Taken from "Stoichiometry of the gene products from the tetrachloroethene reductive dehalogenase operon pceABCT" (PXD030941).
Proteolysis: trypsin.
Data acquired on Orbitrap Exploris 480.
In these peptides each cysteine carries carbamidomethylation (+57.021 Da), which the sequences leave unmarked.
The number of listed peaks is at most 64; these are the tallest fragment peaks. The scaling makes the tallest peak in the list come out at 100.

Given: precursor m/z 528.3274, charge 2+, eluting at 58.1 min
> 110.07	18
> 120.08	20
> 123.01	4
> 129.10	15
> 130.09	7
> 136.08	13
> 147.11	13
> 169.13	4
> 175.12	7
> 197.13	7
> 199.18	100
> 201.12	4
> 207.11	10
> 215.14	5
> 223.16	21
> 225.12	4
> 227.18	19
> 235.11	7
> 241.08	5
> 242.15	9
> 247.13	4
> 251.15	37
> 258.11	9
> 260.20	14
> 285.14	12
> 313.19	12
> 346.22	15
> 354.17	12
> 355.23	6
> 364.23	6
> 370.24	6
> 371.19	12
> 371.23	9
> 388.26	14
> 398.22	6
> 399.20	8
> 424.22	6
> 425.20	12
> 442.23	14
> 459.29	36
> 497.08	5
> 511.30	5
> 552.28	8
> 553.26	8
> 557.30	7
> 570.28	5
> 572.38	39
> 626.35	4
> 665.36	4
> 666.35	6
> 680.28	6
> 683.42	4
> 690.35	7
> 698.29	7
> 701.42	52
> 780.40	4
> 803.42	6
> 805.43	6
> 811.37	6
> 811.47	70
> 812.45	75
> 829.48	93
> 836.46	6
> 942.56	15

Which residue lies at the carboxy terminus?
It is lysine (K).

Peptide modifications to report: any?
No, none.

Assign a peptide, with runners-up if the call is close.
- LIQELAQLK	confident

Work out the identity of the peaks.
| m/z | ion |
|---|---|
| 147.11 | y1 |
| 260.20 | y2 |
| 388.26 | y3 |
| 459.29 | y4 |
| 572.38 | y5 |
| 701.42 | y6 |
| 829.48 | y7 |
| 942.56 | y8 |
| 227.18 | b2 |
| 355.23 | b3 |
| 129.10 | y1-H2O |
| 130.09 | y1-NH3 |
| 370.24 | y3-H2O |
| 371.23 | y3-NH3 |
| 811.47 | y7-H2O |
| 812.45 | y7-NH3 |
| 199.18 | a2 |
| 242.15 | IQ internal |
| 258.11 | QE internal |
| 313.19 | LAQ internal |
| 371.19 | IQE internal |
| 442.23 | QELA internal |

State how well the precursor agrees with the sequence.
The calculated m/z equals 528.3266; accordingly, the error equals +1.5 ppm.